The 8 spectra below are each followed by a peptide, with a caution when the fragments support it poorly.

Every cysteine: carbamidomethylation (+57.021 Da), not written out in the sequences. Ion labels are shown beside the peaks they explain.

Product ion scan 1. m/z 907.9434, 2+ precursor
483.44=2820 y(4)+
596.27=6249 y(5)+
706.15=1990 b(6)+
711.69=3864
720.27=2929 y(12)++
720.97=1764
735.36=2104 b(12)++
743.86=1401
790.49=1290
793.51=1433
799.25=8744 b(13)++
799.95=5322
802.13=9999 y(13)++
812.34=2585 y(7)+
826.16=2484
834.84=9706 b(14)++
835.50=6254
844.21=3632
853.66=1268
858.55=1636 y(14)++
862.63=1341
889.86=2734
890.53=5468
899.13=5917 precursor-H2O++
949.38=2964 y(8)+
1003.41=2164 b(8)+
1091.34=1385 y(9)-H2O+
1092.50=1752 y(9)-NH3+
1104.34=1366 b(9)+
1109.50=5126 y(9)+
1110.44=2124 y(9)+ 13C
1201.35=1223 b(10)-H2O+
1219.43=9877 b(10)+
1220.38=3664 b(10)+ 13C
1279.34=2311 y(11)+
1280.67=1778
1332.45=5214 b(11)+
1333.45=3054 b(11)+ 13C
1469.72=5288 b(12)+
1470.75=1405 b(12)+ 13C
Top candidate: VLYCGICHTDIHQAK - firm, 99%

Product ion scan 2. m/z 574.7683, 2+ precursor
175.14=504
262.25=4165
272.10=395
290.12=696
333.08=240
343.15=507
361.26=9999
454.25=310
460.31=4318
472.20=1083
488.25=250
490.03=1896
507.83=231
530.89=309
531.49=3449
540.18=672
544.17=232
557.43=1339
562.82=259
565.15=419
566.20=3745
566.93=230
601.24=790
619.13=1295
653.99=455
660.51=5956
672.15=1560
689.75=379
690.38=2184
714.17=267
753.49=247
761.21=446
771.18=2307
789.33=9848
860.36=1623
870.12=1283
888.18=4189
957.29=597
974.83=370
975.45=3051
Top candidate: unknown

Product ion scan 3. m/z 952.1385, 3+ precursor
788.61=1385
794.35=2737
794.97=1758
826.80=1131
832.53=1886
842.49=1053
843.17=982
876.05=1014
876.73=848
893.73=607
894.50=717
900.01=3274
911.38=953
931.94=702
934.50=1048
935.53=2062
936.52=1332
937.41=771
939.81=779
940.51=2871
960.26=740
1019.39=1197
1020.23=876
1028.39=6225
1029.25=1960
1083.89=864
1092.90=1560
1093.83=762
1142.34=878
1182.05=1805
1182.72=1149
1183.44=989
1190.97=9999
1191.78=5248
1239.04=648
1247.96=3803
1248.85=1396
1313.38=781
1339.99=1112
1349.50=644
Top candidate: no reliable match

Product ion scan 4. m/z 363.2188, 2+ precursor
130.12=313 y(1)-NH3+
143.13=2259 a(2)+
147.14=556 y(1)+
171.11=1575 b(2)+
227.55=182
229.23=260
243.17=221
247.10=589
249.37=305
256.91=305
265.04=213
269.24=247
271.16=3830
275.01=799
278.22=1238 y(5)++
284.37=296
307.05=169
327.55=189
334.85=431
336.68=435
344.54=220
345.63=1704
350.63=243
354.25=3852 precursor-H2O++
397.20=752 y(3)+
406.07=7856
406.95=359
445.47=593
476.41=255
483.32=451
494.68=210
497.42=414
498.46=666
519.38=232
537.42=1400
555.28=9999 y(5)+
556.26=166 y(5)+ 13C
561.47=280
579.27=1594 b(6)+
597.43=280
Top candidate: GIGTLHK - good, 95%

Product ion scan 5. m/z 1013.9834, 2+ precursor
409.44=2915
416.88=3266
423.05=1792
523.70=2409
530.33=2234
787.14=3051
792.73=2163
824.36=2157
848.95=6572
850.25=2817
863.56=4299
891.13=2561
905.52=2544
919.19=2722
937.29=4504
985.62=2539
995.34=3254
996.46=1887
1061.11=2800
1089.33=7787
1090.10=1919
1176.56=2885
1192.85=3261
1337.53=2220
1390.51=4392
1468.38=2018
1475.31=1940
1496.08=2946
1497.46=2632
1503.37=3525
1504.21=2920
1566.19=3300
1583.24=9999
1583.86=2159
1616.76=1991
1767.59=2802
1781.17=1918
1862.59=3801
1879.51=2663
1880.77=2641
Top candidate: not identified

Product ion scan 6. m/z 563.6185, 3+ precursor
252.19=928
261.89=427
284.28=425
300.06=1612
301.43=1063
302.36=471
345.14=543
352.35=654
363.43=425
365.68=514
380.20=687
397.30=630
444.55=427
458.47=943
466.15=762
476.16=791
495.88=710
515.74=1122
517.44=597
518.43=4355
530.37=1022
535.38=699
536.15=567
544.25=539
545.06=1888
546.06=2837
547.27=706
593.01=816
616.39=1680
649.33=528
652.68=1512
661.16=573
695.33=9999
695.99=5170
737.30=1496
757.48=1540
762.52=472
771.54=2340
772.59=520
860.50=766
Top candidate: none found

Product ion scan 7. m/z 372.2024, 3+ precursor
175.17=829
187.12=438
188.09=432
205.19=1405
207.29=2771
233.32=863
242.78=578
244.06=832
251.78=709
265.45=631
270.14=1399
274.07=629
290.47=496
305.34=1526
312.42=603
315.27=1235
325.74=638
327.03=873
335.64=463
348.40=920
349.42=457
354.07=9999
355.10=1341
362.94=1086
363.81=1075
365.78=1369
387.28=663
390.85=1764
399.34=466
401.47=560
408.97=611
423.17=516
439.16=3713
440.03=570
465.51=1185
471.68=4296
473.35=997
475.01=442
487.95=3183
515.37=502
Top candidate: unidentified

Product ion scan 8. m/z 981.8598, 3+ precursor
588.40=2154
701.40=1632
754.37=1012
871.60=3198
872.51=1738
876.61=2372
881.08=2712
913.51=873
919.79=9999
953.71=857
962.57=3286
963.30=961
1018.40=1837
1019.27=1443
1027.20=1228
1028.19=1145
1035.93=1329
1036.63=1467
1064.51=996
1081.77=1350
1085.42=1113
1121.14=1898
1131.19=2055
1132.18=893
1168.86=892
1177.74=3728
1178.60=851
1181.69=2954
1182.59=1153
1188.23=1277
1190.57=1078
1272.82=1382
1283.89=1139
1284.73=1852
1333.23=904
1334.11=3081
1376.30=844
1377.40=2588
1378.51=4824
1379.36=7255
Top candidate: not identified

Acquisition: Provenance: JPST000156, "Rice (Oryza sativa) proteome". The specimen is from Oryza sativa. Enzyme used for proteolysis: trypsin. The peptides were measured on LTQ Orbitrap. Low-resolution MS/MS; allow 0.5 m/z on fragment masses.